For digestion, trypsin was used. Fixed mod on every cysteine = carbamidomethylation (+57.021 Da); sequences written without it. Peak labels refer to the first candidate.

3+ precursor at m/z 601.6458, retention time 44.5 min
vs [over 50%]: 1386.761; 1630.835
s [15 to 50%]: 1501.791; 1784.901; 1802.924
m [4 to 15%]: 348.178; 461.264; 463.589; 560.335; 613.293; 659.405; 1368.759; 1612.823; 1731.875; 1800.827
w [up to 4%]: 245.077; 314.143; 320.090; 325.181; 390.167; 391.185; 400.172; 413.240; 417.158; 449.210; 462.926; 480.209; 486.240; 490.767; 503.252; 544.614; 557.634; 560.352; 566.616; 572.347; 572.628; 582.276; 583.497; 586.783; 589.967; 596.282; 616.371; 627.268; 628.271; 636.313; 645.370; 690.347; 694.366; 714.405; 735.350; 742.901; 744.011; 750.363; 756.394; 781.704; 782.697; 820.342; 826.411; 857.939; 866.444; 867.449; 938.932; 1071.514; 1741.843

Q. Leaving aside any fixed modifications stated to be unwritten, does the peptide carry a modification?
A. Yes. Reportable: deamidation on N4.

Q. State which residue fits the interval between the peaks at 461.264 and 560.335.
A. For a gap of 99.071, the match is valine (V), with residue mass 99.068.

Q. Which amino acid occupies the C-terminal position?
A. Lysine, written K.

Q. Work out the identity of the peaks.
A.
y5+	461.264
y6+	560.335
y7+	659.405
y13+	1386.761
y14+	1501.791
y15+	1630.835
y16+	1731.875
y16++	866.444
b4+	417.158
y13-H2O+	1368.759
y15-H2O+	1612.823
y16-NH3++	857.939
b11-H2O++	613.293
prec+	1802.924
int EN(+0.98)	245.077

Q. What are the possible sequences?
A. {"ATEN(+0.98)PERPFTVVLGGSK": "high"}

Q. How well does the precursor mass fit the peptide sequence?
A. Compared with the calculated m/z (601.6476), the error amounts to -3.0 ppm.